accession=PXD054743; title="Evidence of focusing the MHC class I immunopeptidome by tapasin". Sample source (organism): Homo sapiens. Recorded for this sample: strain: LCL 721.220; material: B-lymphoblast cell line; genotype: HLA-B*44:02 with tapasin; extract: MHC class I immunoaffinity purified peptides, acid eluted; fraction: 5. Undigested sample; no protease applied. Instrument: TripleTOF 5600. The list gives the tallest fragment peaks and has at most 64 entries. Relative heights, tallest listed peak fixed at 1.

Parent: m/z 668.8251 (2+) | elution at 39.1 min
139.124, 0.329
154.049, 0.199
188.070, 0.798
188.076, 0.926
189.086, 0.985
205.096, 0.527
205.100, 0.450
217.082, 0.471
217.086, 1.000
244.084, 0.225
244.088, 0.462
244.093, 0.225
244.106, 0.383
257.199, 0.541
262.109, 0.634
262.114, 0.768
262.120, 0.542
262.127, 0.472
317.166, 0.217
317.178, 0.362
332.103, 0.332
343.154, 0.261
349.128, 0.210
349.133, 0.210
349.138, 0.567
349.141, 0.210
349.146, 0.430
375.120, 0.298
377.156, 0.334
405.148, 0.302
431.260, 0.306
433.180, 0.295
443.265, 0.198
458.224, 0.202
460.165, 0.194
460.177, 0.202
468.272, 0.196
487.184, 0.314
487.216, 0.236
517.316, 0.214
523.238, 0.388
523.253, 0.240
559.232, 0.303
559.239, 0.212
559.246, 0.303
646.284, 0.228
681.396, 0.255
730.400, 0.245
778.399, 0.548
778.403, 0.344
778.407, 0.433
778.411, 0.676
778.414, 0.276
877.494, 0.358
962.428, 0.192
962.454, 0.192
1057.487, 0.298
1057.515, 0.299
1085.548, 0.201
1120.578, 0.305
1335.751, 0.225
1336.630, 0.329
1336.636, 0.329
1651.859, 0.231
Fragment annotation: 205.10 y1 +W; 262.12 y2 +G; 778.41 y7; 877.49 y8 +V; 1120.58 y10 +DQ; 217.08 b2 +SE; 332.10 b3 +D; 460.17 b4 +Q; 559.24 b5 +V; 962.45 b9; 1057.52 b10-H2O; 189.09 a2; 1336.64 precursor; 443.27 internal QVSK
Match: SEDQVSKTSIGW (almost certain)
Molecular formula: C57H89N15O22; Calculated mass: 1335.6307 Da; Mass error: +3.7 ppm; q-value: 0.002; From protein: Dual E2 ubiquitin-conjugating enzyme/E3 ubiquitin-protein ligase BIRC6 (BIRC6, Q9NR09); Position in protein: 3319-3330; Taxon: Homo sapiens; Precursor neutral mass: 1335.636 Da